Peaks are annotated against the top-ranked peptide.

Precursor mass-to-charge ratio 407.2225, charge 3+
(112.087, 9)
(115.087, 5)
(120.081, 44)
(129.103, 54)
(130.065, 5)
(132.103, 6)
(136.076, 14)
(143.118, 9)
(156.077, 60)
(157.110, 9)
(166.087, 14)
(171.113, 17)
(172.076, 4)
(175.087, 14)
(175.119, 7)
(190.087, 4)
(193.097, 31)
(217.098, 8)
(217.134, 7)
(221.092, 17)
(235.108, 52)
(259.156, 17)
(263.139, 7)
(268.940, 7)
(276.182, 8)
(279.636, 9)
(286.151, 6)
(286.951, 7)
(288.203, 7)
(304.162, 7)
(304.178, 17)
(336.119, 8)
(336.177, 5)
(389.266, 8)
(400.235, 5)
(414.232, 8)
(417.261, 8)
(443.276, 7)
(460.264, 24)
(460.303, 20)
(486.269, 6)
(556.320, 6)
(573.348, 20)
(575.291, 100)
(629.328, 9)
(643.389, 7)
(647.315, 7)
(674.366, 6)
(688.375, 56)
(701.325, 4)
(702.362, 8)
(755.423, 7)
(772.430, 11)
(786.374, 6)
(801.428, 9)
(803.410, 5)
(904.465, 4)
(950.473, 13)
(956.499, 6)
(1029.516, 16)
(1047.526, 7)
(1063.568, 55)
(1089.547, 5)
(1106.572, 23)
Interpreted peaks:
132.103 → y1+
288.203 → y2+
573.348 → y4+
688.375 → y5+
304.178 → b2+
417.261 → b3+
647.315 → b5+
803.410 → b6+
556.320 → y4-NH3+
336.177 → y5-NH3++
400.235 → b3-NH3+
276.182 → a2+
389.266 → a3+
112.087 → immonium R-NH3
120.081 → immonium F
Best hit: RFLDDRERL, probability 99%
Modifications: none | Calculated mass: 1218.6469 Da | Mass error: -1.0 ppm | Share of listed intensity explained: 21% | Backbone bonds with an ion: 7 of 8 | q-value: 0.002 | Source protein: D-aspartate oxidase 2 (ddo-2, Q19564)

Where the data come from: Source organism: Caenorhabditis elegans. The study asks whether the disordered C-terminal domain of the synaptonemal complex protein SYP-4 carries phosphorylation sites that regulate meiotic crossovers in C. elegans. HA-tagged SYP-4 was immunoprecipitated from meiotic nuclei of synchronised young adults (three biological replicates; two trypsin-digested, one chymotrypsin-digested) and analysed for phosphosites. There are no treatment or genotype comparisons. Conditions of this sample: strain: syp-4::ha(ie29); gfp::cosa-1(meIs8); genotype: HA-tagged SYP-4, GFP-tagged COSA-1; material: meiotic nuclei from germline; time: young adult (48 hours after L1); medium: peptone-enriched nematode growth medium with E. coli OP50; treatment: bait: anti-HA antibody (SYP-4::HA); extract: anti-HA immunoprecipitation, in-gel digestion. Protease: chymotrypsin.